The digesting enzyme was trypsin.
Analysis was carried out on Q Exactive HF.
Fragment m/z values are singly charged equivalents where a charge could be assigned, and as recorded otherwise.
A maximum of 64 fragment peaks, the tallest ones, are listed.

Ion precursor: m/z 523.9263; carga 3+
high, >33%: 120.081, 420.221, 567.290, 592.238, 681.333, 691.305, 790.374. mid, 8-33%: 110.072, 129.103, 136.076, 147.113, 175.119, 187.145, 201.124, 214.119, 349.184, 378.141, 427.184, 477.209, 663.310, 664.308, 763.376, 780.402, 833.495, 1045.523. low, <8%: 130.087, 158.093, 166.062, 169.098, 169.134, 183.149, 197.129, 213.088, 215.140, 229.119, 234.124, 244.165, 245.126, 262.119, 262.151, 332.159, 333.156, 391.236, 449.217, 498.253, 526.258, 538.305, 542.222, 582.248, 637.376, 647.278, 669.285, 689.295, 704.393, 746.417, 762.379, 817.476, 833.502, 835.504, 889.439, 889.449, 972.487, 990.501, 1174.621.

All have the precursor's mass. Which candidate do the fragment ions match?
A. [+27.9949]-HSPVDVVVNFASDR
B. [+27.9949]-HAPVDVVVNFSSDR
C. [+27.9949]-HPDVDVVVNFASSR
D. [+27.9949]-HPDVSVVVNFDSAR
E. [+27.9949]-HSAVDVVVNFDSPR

The answer is C.

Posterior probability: 0.90
Ions assigned:
175.119 → y1
262.151 → y2
349.184 → y3
420.221 → y4
567.290 → y5
681.333 → y6
780.402 → y7
166.062 → b1
378.141 → b3
477.209 → b4
592.238 → b5
691.305 → b6
790.374 → b7
889.439 → b8
158.093 → y1-NH3
245.126 → y2-NH3
332.159 → y3-NH3
664.308 → y6-NH3
763.376 → y7-NH3
1174.621 → y11-H2O
449.217 → a4
663.310 → a6
762.379 → a7
213.088 → internal PD
214.119 → internal VN
234.124 → internal NF-CO
262.119 → internal NF
333.156 → internal NFA
427.184 → internal PDVD
110.072 → imm(H)
120.081 → imm(F)